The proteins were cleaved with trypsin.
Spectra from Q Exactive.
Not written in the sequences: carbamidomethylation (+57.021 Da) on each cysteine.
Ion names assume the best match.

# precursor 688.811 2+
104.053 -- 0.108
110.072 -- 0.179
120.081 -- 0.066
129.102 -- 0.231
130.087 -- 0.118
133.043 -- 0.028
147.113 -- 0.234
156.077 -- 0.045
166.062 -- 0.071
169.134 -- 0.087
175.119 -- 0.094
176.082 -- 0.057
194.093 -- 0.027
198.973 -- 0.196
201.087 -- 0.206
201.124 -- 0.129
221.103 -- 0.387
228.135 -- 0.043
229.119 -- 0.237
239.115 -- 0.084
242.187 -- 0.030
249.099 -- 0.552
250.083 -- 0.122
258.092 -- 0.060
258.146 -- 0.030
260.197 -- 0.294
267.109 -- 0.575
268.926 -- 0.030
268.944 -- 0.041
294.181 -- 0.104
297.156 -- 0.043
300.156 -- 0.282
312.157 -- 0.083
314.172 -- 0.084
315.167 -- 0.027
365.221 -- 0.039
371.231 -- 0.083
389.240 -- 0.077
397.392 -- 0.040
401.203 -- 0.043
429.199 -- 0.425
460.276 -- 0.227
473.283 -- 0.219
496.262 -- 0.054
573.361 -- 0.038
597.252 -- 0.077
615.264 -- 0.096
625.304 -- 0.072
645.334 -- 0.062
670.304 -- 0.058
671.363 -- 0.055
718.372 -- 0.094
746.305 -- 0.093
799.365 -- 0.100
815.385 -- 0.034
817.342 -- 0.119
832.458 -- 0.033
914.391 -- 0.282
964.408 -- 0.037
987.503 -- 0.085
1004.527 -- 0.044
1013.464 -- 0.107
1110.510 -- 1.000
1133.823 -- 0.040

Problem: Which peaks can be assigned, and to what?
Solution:
y1 +K	147.113
y2 +F	294.181
y3 +A	365.221
y4 +M	496.262
y5 +E	625.304
y7 +SS	799.365
y8 +D	914.391
y9 +V	1013.464
y10 +P	1110.510
b2 +EH	267.109
y1-H2O	129.102
y1-NH3	130.087
b2-H2O	249.099
a2	239.115
PVD internal	312.157
PVDSSE internal	615.264
M immonium	104.053
H immonium	110.072
F immonium	120.081

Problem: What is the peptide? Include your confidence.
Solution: EHPVDSSEMAFK (0.99)